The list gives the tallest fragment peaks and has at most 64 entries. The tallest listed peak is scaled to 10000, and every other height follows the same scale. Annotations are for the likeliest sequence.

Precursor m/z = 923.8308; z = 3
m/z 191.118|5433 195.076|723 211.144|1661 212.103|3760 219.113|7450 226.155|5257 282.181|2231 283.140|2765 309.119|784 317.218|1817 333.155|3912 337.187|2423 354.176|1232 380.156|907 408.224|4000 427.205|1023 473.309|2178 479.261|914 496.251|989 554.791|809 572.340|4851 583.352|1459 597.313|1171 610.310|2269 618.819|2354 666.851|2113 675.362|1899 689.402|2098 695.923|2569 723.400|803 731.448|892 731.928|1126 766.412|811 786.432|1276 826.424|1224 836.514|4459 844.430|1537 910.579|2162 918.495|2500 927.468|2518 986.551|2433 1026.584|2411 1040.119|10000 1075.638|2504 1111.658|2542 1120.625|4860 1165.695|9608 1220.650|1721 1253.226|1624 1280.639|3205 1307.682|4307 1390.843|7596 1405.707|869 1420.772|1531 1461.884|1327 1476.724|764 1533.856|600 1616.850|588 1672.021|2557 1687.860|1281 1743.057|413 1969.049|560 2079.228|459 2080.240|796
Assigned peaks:
572.340: y5
786.432: y7 +VD
986.551: y9 +SL
1220.650: y11 +AY
1307.682: y12 +S
1420.772: y13 +I
1533.856: y14 +L
554.791: b10++
618.819: b11++ +Q
675.362: b12++ +L
610.310: b11-NH3++
666.851: b12-NH3++
766.412: b14-H2O++
927.468: b17-NH3++
Plausible peptides:
1) QNSKDIHTLAQLISAYSLVDPEKAK, 90%
Calculated mass: 2768.4709 Da; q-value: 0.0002; Source protein: Signal recognition particle subunit SRP72 (Srp72, F8VQC1); Measured neutral mass: 2768.471 Da; Stretches of unproven order: Q1-A10, A15-Y16, S17-L18, V19-D20, P21-K25

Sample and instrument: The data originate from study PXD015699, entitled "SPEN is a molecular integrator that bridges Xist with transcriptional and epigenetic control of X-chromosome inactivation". The specimen is from Mus musculus. Recorded for this sample: material: nuclear extract; extract: GFP-trap immunoprecipitate. Peptides were produced with trypsin as the protease. The instrument was Q Exactive HF-X, and the fragmentation method was HCD.